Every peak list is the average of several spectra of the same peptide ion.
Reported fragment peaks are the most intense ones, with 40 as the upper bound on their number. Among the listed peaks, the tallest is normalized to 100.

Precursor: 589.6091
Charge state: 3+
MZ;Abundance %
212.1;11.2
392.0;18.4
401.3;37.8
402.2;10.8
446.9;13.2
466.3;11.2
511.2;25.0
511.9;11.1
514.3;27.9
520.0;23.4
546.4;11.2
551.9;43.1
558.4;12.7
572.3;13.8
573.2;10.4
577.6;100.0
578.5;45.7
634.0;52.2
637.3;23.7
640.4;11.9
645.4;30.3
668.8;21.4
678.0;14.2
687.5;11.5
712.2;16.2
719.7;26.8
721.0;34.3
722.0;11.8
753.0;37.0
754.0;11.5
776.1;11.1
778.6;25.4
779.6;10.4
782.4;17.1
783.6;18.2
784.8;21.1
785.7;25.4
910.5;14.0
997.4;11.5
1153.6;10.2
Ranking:
1) NPDSSLN(+0.98)QQHMLPER: firm
Molecular formula: C72H115N23O27S
Theoretical neutral mass: 1765.8053 Da
Bond coverage: 11 of 14
Source protein: Uncharacterized protein YhhA (yhhA, P0ADX7)
Protein positions: 109-123
Species: Escherichia coli
Peaks accounted for:
mz,ion
212.1,b2
392.0,y6++
401.3,y3
402.2,y3 13C
446.9,y7-H2O++
514.3,y4
520.0,y8++
551.9,y14+++
577.6,y9++
634.0,y10++
645.4,y5
721.0,y12++
778.6,y13++
782.4,y6
910.5,y7
1153.6,y9

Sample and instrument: Material from Escherichia coli was analysed. Fragmentation technique: HCD. Fragment m/z values are accurate only to about 0.5.